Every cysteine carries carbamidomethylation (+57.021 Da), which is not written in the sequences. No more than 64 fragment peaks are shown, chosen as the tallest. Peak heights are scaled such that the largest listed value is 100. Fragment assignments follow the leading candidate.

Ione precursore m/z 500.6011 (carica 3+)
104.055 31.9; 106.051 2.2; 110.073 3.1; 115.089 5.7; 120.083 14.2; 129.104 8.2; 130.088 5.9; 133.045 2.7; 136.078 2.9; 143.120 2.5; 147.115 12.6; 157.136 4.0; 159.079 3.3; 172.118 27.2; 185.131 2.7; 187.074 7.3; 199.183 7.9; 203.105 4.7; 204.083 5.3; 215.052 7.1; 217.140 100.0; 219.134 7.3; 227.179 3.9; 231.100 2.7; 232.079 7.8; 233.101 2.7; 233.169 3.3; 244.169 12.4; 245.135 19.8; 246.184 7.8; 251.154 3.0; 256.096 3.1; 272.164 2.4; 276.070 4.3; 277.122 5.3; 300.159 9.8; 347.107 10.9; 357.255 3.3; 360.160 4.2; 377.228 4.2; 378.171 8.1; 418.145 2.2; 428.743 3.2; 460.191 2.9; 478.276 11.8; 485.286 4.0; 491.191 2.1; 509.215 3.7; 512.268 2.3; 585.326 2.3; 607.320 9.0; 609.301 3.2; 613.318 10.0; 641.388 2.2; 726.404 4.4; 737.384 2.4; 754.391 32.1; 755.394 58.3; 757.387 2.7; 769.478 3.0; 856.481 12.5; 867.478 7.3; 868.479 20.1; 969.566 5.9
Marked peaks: {"147.12": "y1 +K", "244.17": "y2 +P", "357.26": "y3 +L", "641.39": "y5 +FH", "856.48": "y7 +TN", "428.74": "y7(2+)", "969.57": "y8 +I", "485.29": "y8(2+)", "232.08": "b2 +AC", "347.11": "b3 +D", "418.15": "b4 +A", "129.10": "y1-H2O", "130.09": "y1-NH3", "204.08": "a2", "110.07": "imm. H", "120.08": "imm. F", "133.05": "imm. C(cam)"}
Ranking: {"ACDALITNFHLPK": "confident"}
Modified residues: only the fixed ones; Chemical formula: C67H106N18O19S; Share of listed intensity explained: 20%; Protein match: S-adenosylmethionine:tRNA ribosyltransferase-isomerase (queA, A0A1D2KIQ1); Neutral mass: 1498.781 Da; Order taken from the database: A1-C2, T7-N8, F9-H10
Another precursor seems to contribute: MLFETMVK/2 at m/z 499.76, with b2 245.14, y2 246.18, y3 377.23, y4 478.28, y5 607.32, y6 754.39, y7 867.48

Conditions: Experimental condition: material: bacterial cells; medium: meat simulation medium; time: exponential growth phase. Proteins were subjected to digestion with trypsin. Instrument: Q Exactive HF-X (fragmentation by HCD).